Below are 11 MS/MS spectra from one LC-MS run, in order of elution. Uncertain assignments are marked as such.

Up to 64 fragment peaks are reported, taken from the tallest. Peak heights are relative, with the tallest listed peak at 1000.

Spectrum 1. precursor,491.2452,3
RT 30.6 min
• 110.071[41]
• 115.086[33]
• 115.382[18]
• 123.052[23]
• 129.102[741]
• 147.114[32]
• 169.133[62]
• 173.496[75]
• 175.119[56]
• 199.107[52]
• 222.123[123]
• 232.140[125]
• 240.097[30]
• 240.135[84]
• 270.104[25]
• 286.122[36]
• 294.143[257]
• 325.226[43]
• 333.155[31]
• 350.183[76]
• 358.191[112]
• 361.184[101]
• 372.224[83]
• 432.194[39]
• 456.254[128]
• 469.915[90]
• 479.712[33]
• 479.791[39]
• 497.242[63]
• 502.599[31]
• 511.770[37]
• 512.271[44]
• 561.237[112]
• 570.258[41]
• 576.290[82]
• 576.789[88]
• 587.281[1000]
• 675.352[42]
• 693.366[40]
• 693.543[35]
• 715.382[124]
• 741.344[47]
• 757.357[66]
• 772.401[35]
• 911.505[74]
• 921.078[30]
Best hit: [+27.9949]-M[+15.9949]KQEPVKPEEGR
Confidence in the match: 90%
Peak annotations: 175.119 y1; 232.140 y2; 240.135 b2-CH4SO; 286.122 b2-H2O; 294.143 y5 2+; 325.226 int(PVK); 358.191 y6 2+; 361.184 y3; 432.194 b3; 456.254 y8 2+; 469.915 parent-CH4SO 3+; 511.770 y9-H2O 2+; 512.271 y9-H2O 2+ iso1; 561.237 b4; 570.258 y5-NH3; 576.290 y10-NH3 2+; 576.789 y10-NH3 2+ iso1; 587.281 y5; 715.382 y6; 757.357 b6; 911.505 y8

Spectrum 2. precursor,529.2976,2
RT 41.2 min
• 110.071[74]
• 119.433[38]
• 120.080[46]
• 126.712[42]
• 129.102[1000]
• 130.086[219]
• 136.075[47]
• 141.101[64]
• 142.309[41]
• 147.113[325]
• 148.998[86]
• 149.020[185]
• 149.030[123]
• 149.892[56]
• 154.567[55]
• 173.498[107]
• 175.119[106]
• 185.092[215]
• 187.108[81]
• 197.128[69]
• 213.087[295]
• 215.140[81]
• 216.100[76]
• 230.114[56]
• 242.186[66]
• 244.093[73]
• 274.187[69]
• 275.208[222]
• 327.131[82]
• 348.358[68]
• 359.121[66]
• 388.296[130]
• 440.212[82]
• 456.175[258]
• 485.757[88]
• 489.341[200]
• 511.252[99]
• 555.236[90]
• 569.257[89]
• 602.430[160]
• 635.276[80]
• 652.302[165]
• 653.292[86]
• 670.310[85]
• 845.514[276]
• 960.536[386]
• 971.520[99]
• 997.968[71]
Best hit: PDNEITIKK
Confidence in the match: 99%
Peak annotations: 129.102 y1-H2O; 130.086 y1-NH3; 147.113 y1; 185.092 a2; 197.128 int(IT-H2O); 213.087 b2; 215.140 int(IT); 216.100 int(NE-CO); 242.186 int(IK); 244.093 int(NE); 275.208 y2; 327.131 b3; 359.121 int(DNE); 388.296 y3; 456.175 b4; 489.341 y4; 569.257 b5; 602.430 y5; 652.302 b6-H2O; 670.310 b6; 845.514 y7; 960.536 y8

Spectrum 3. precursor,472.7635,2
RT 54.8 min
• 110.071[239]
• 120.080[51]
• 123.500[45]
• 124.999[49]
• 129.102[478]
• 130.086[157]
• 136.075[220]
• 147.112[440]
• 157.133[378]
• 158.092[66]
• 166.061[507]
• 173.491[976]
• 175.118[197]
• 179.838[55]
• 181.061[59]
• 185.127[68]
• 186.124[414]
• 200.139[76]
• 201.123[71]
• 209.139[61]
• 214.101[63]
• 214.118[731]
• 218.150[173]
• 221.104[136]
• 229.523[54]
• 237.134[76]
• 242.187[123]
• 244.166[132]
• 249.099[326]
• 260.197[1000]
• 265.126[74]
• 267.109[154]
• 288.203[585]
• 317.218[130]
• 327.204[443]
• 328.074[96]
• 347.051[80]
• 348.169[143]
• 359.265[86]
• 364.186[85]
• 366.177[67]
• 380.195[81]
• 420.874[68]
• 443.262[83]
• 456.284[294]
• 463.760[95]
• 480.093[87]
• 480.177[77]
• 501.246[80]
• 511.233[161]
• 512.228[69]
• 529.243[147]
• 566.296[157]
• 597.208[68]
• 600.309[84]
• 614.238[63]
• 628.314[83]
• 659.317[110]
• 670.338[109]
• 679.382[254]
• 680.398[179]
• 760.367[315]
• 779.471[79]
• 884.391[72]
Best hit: [+27.9949]-HVTYVVAK
Confidence in the match: 90%
Peak annotations: 110.071 H immonium; 129.102 y1-H2O; 130.086 y1-NH3; 136.075 Y immonium; 147.112 y1; 166.061 b1; 200.139 y2-H2O; 201.123 y2-NH3; 218.150 y2; 237.134 a2; 265.126 b2; 317.218 y3; 348.169 b3-H2O; 364.186 b6 2+; 366.177 b3; 463.760 parent-H2O 2+; 501.246 a4; 511.233 b4-H2O; 529.243 b4; 628.314 b5; 680.398 y6; 779.471 y7

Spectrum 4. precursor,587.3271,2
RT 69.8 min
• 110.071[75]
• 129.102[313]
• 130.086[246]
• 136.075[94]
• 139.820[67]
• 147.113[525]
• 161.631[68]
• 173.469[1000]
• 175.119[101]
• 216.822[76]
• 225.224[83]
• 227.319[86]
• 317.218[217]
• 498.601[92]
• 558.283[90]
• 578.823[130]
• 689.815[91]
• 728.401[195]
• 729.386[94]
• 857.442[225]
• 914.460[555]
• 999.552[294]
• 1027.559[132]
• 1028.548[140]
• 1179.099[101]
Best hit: RDELTLEGIK
Confidence in the match: 80%
Close rivals: other 20%
Peak annotations: 129.102 y1-H2O; 130.086 y1-NH3; 147.113 y1; 317.218 y3; 578.823 parent-NH3 2+; 728.401 b6; 857.442 b7; 914.460 b8; 999.552 y9-H2O; 1027.559 b9

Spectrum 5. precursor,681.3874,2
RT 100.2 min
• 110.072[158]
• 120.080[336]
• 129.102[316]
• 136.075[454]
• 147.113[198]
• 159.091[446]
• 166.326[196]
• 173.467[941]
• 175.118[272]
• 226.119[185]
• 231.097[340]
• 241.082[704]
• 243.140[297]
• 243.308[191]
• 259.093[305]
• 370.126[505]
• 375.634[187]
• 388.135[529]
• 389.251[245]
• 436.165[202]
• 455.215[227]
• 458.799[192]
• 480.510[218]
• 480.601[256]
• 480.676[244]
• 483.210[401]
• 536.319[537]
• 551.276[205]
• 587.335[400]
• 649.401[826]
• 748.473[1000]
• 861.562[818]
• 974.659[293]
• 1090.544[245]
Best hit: EEELLVIFNKK
Confidence in the match: 99%
Peak annotations: 120.080 F immonium; 129.102 y1-H2O; 147.113 y1; 231.097 a2; 241.082 b2-H2O; 259.093 b2; 370.126 b3-H2O; 388.135 b3; 389.251 y3; 483.210 b4-H2O; 536.319 y4; 649.401 y5; 748.473 y6; 861.562 y7

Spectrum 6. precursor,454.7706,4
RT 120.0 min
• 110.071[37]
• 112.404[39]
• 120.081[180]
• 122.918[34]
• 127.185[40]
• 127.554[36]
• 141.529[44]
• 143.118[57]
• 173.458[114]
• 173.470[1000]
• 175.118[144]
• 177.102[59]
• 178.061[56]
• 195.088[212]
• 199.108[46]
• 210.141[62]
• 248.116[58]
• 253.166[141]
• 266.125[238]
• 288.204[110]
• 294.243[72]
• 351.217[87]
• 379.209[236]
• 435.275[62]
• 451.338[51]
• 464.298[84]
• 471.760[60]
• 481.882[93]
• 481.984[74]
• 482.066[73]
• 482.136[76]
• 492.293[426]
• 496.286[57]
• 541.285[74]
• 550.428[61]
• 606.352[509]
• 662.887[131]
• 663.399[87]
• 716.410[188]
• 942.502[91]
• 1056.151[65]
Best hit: GHALLILRPEE[-18.0106]LGFLR
Confidence in the match: 75%
Close rivals: GHALLILRPE[-18.0106]ELGFLR 10%; other 15%
Peak annotations for the first candidate: 110.071 H immonium; 120.081 F immonium; 175.118 y1; 195.088 b2; 248.116 b3-H2O; 266.125 b3; 288.204 y2; 351.217 a4; 379.209 b4; 435.275 y3; 464.298 a5; 471.760 y8 2+; 492.293 b5; 496.286 int(LRPE); 541.285 y9-NH3 2+; 606.352 b11 2+; 662.887 b12 2+; 716.410 y6; 942.502 y8

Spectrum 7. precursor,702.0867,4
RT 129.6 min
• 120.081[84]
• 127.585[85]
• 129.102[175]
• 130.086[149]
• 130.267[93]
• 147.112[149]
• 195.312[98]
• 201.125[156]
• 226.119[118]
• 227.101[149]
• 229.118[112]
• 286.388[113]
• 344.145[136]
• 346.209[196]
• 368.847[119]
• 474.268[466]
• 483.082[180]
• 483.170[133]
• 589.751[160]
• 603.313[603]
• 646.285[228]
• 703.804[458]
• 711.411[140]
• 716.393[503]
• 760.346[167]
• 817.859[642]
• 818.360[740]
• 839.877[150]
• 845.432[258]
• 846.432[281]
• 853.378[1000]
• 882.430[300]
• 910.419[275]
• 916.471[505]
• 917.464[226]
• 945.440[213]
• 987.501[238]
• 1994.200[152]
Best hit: NKSEDSTK[+58.0055]DDIDLDALAAEIEGAGAAK
Confidence in the match: 50%
Close rivals: NK[+58.0055]SEDSTKDDIDLDALAAEIEGAGAAK 15%; other 35%
Peak annotations for the first candidate: 129.102 y1-H2O; 130.086 y1-NH3; 147.112 y1; 201.125 y2-NH3; 226.119 b2-NH3; 229.118 int(DI); 344.145 int(DDI); 346.209 y4; 474.268 y6; 589.751 b10 2+; 603.313 y7; 646.285 b11 2+; 703.804 b12 2+; 716.393 y8; 760.346 b13 2+; 817.859 b14 2+; 818.360 b14 2+ iso1; 845.432 y9; 853.378 b15 2+; 916.471 y10; 945.440 b17 2+; 987.501 y11

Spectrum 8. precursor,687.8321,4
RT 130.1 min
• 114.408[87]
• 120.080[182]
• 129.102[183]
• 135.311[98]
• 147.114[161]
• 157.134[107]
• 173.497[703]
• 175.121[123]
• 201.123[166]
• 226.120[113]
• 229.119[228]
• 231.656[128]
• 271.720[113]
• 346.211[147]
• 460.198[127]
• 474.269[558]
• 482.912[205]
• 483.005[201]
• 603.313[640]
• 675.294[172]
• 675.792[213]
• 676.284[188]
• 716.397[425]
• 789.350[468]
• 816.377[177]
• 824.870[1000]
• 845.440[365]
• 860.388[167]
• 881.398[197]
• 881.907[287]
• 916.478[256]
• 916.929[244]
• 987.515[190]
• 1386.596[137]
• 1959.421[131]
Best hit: N[+0.9840]KSEDSTKDDIDLDALAAEIEGAGAAK
Confidence in the match: 60%
Close rivals: other 40%
Peak annotations: 129.102 y1-H2O; 147.114 y1; 201.123 y2-NH3; 226.120 b2-H2O; 229.119 int(DI); 346.211 y4; 474.269 y6; 603.313 y7; 675.294 b12 2+; 675.792 b12 2+ iso1; 716.397 y8; 789.350 b14 2+; 824.870 b15 2+; 845.440 y9; 916.478 y10; 916.929 b17 2+; 987.515 y11

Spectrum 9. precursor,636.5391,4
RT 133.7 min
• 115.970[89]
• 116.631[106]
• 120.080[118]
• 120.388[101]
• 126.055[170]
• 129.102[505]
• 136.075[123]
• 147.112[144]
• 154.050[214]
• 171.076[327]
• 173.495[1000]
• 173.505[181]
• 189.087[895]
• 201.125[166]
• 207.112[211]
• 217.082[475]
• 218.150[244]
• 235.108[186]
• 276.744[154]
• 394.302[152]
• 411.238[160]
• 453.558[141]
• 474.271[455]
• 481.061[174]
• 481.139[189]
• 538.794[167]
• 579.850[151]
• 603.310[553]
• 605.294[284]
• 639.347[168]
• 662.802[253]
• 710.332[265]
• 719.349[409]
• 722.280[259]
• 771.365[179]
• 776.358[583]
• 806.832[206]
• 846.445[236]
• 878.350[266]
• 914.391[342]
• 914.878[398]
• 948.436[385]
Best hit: SEDSTKDDIDLDALAAEIEGAGAAK plus a calcium ion in place of two protons (+37.947 Da), site not determined
Confidence in the match: 40%
Close rivals: other 60%
Peak annotations: 129.102 y1-H2O; 147.112 y1; 189.087 a2; 201.125 y2-NH3; 217.082 b2; 218.150 y2; 474.271 y6; 603.310 y7; 605.294 y13 2+; 662.802 y14 2+; 710.332 y15-H2O 2+; 719.349 y15 2+; 776.358 y23 3+; 878.350 b8; 914.391 b17 2+; 948.436 y19 2+

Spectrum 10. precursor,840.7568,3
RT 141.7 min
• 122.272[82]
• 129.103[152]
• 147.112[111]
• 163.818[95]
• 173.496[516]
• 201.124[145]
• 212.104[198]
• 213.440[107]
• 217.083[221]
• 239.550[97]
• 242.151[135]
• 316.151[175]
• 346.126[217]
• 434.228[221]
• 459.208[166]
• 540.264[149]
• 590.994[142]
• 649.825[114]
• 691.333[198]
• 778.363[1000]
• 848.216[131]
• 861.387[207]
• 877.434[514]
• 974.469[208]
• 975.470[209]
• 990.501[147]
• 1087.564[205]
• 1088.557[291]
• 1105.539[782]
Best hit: SEEIK[+58.0055]DTILQTVDLVSQETGEK
Confidence in the match: 70%
Close rivals: other 30%
Peak annotations: 129.103 y1-H2O; 147.112 y1; 201.124 int(TV); 217.083 b2; 242.151 int(LQ); 316.151 y3-NH3; 346.126 b3; 434.228 y4; 459.208 b4; 649.825 b11-H2O 2+; 691.333 y6; 778.363 y7; 861.387 b7; 877.434 y8; 974.469 b8; 975.470 b8 iso1; 990.501 y9; 1087.564 b9; 1105.539 y10

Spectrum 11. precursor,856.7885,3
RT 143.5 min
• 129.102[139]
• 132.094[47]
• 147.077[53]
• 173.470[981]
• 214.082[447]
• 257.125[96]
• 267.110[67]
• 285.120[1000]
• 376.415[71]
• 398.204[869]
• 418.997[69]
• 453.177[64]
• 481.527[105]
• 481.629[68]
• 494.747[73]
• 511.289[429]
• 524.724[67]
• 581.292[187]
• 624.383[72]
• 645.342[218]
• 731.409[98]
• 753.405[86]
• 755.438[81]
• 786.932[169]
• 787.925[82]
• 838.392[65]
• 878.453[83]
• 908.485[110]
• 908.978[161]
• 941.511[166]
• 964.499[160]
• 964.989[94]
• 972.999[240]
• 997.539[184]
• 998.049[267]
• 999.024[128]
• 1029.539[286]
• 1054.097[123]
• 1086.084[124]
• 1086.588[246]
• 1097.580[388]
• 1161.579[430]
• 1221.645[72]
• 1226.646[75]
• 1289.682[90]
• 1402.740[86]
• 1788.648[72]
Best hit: [+27.9949]-QGALLLEQDGIIKPWM[+15.9949]GGEISLR
Confidence in the match: 90%
Peak annotations: 214.082 b2; 257.125 a3; 267.110 b3-H2O; 285.120 b3; 398.204 b4; 511.289 b5; 581.292 y10 2+; 624.383 b6; 645.342 y11 2+; 731.409 y7; 753.405 b7; 786.932 y14 2+; 878.453 y8; 908.485 y16 2+; 964.499 y17-NH3 2+; 972.999 y17 2+; 997.539 y18-CH4SO 2+; 998.049 y18-CH4SO 2+ iso1; 1029.539 y18 2+; 1086.084 y19 2+; 1086.588 y19 2+ iso1; 1097.580 b20 2+; 1161.579 y10; 1289.682 y11; 1402.740 y12

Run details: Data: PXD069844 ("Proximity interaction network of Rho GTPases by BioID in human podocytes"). Organism: Homo sapiens. BioID proximity labelling in immortalized human podocytes with BirA-tagged RhoA, Rac1 and Cdc42 baits. Baits cover wild-type, nucleotide-free and constitutively active forms to map interactors of each nucleotide state. Conditions of this sample: material: immortalized podocytes, streptavidin pulldown. Protease used: trypsin. The mass spectrometer used for acquisition was Orbitrap Fusion.